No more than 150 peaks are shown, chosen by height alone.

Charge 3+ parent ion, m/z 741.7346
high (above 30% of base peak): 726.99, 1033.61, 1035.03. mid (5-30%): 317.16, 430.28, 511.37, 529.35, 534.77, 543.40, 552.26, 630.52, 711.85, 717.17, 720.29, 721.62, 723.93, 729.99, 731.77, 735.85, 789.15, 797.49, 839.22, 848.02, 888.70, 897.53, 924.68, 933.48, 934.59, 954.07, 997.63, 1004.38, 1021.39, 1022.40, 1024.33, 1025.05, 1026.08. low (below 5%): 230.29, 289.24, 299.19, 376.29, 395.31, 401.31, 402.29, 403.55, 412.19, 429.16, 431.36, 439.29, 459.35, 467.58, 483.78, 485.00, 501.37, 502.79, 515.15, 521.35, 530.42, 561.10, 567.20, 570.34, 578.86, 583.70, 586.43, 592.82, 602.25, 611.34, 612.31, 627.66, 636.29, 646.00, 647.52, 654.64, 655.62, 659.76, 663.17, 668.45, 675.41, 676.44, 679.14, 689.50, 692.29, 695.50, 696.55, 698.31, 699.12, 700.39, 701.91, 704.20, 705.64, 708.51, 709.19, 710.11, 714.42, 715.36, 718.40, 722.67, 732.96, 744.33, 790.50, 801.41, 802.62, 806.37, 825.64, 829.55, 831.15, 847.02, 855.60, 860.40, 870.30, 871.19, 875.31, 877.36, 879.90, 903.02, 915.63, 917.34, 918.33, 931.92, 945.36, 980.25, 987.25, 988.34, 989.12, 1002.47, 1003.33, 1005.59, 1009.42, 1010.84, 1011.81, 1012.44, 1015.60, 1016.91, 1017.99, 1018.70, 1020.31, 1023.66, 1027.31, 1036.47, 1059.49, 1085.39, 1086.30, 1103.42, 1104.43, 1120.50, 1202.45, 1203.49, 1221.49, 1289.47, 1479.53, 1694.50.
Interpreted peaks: b1 at 317.16, y1 at 376.29, a2 at 402.29, b2 at 430.28, b2 isotope at 431.36, b3 at 529.35, b3 isotope at 530.42, b9-H2O++ at 543.40, y8++ at 561.10, y9++ at 611.34, b4 at 630.52, y10++ at 668.45, y3-NH3 at 675.41, y3-NH3 isotope at 676.44, y11++ at 711.85, prec-H2O+++ at 735.85, y13++ at 797.49, b6 at 801.41, y14++ at 848.02, b7 or y15-H2O++ at 888.70, y15++ at 897.53, b16++ at 924.68, y16++ at 954.07, b8 at 1002.47, b8 isotope at 1003.33, y7 at 1021.39, y7 isotope at 1022.40, y8 at 1120.50
Suggested sequence: (+229.16)-SIVTNGSNTVSGANC(+57.02)RK(+229.16)
Confidence in the match: 0.99
Alternatives: none close
Precursor mass error: -1.1 ppm
Explained intensity: 34%
Backbone bonds with an ion: 10 of 16
Measured neutral mass: 2222.182 Da
Order not fixed by the main ion series: N5-G6, S11-R16

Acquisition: The sample was taken from Saccharomyces cerevisiae. Fragment tolerance: 0.5 m/z.